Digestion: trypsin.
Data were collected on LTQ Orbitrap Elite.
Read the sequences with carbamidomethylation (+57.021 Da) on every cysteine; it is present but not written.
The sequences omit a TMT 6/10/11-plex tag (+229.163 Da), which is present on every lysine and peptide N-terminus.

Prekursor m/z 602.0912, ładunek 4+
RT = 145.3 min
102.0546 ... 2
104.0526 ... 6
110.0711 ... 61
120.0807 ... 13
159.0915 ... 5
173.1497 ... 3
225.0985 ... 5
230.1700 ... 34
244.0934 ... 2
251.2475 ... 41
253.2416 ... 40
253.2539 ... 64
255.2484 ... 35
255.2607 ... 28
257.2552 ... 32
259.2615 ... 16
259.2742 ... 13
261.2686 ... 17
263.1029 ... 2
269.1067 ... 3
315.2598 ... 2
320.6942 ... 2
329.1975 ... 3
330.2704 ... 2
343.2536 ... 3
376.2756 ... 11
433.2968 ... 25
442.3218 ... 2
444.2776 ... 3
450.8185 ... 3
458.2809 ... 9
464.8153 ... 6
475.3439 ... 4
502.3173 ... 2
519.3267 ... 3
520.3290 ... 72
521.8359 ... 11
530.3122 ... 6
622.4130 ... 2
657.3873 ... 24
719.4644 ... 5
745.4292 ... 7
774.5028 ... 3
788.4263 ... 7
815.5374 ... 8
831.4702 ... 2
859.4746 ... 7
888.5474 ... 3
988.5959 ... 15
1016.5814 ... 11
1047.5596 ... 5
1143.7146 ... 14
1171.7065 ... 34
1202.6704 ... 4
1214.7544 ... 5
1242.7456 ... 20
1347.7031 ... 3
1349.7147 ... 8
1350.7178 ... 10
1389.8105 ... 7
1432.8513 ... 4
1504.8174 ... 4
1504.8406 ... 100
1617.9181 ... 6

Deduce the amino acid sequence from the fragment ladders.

The precursor appears at m/z 602.0912 with charge 4+; its neutral mass is 2404.336 Da.

The y-ion series, read from the C-terminus, with a start of 19.018 (water plus a proton):
y1 376.2756: +357.2578 = K(+229.16)
y2 433.2968: +57.0212 = G
y3 520.3290: +87.0322 = S
y4 657.3873: +137.0583 = H
y5 788.4263: +131.0390 = M
Going from the last y ion to the whole peptide (MH+): 1616.92 = a gap, not read here

b ions read from the N-terminal end; the starting point is a proton (1.007):
b1 343.2536: +342.2463 = L/I with the terminal +229.16
b2 458.2809: +115.0273 = D
b3 815.5374: +357.2565 = K(+229.16)
b? 1171.7065: +356.1691 = a gap, not read here
b? 1242.7456: +71.0391 = A
b? 1389.8105: +147.0649 = F
b? 1504.8406: +115.0301 = D
b? 1617.9181: +113.0775 = L/I

Combined: LDK[gap 356.1691]AFDLMHSGK. These steps give only the mass of each gap. L is written for L/I.

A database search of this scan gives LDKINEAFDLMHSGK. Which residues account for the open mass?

356.1691: INE, 356.170 by calculation
Peptide mass: 2404.339 Da (calculated).

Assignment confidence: 0.99
Annotation: 102.0546 = imm E, 104.0526 = imm M, 110.0711 = imm H, 120.0807 = imm F, 225.0985 = internal-HS, 230.1700 = tag ion, 244.0934 = internal-NE, 263.1029 = internal-FD, 269.1067 = internal-MH, 315.2598 = a1, 329.1975 = y4++, 343.2536 = b1, 376.2756 = y1, 433.2968 = y2, 458.2809 = b2, 464.8153 = b4++, 502.3173 = y3-H2O, 520.3290 = y3, 521.8359 = b5++, 657.3873 = y4, 788.4263 = y5, 815.5374 = b3, 1143.7146 = a6, 1171.7065 = b6, 1214.7544 = a7, 1242.7456 = b7, 1389.8105 = b8, 1504.8406 = b9, 1617.9181 = b10
Likely interfering peptide: VLSTDNINPFVK (3+, m/z 602.36): 442.3218 = b2, 475.3439 = y2, 622.4130 = y3, 719.4644 = y4, 745.4292 = b5, 859.4746 = b6